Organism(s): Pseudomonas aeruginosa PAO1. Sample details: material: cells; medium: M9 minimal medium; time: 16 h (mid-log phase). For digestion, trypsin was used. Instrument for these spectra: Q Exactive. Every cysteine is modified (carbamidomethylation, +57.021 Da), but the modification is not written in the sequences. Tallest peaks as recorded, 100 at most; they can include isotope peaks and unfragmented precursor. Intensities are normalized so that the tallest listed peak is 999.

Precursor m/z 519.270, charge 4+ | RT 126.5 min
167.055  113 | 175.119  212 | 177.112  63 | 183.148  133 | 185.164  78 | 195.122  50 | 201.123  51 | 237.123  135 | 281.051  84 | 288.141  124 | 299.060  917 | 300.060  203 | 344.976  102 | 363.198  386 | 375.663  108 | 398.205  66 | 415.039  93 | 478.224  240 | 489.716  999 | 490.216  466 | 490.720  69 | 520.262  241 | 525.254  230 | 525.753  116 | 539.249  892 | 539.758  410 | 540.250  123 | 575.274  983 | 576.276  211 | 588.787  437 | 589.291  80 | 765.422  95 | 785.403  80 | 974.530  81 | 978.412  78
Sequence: ERPDHDIDVVIPIPDTSR [0.99]
Calculated monoisotopic mass: 2073.0491 Da
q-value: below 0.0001
Protein: Amidophosphoribosyltransferase (purF, Q51342)
Position in protein: 288-305
Species: Pseudomonas aeruginosa
Residues the ladder does not order: E1-D6, I7-D8, P12-I13, T16-S17
Fragment annotation: y(1) (175.12) | y(5) 2+ (288.14) | y(3) (363.20) | b(6) 2+ (375.66) | y(4) (478.22) | b(8) 2+ (489.72) | b(8) 2+ isotope (490.22) | b(8) 2+ 2nd isotope (490.72) | b(9) 2+ (539.25) | y(5) (575.27) | y(5) isotope (576.28) | b(10) 2+ (588.79) | b(10) 2+ isotope (589.29) | y(7) (785.40) | b(8) (978.41)